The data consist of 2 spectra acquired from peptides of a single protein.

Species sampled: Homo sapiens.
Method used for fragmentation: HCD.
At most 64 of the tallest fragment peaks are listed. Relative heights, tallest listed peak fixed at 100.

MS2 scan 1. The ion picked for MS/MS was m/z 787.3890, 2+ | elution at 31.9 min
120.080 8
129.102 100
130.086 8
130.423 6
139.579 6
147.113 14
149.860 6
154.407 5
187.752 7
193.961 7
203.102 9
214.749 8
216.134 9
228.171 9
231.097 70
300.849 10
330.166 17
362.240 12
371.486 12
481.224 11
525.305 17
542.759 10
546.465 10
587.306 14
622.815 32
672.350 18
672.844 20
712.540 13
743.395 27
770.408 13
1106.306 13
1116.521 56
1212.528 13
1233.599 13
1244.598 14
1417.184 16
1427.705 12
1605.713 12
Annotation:
147.11  y1+
362.24  y3+
525.31  y4+
743.40  y6+
1116.52  y9+
1244.60  y10+
622.82  y10++
672.35  y11++
231.10  b2+
330.17  b3+
587.31  b5+
1212.53  b10+
129.10  y1-H2O+
130.09  y1-NH3+
203.10  a2+
216.13  int(SK)
228.17  int(VK)
120.08  immonium F
Potential peptides:
  TEVKEEDAFYSKK [0.99]

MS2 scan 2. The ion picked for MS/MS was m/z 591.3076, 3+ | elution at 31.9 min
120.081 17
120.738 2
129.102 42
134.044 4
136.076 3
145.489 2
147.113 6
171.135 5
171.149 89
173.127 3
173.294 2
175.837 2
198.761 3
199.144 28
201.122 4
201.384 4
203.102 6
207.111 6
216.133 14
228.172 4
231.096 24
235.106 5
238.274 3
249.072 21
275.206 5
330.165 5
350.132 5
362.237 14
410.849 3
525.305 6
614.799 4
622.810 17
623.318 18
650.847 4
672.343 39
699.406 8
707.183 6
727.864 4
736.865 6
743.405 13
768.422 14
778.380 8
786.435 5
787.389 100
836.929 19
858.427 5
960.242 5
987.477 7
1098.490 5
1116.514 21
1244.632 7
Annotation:
147.11  y1+
275.21  y2+
362.24  y3+
525.31  y4+
743.41  y6+
858.43  y7+
987.48  y8+
1116.51  y9+
622.81  y10++
672.34  y11++
736.87  y12++
787.39  y13++
836.93  y14++
199.14  b2+
129.10  y1-H2O+
727.86  y12-H2O++
778.38  y13-H2O++
768.42  b7-NH3+
171.15  a2+
173.13  int(VT-CO)
201.12  int(VT)
203.10  int(TE-CO)
216.13  int(SK)
228.17  int(VK)
231.10  int(TE)
330.17  int(VTE)
120.08  immonium F
136.08  immonium Y
Potential peptides:
  VVTEVKEEDAFYSKK [0.99]

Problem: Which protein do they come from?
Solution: Nuclear pore complex protein Nup50 (NUP50, Q9UKX7).

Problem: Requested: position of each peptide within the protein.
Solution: VVTEVKEEDAFYSKK (348-362), TEVKEEDAFYSKK (350-362).

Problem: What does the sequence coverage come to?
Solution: They cover 15 of 468 residues (3%).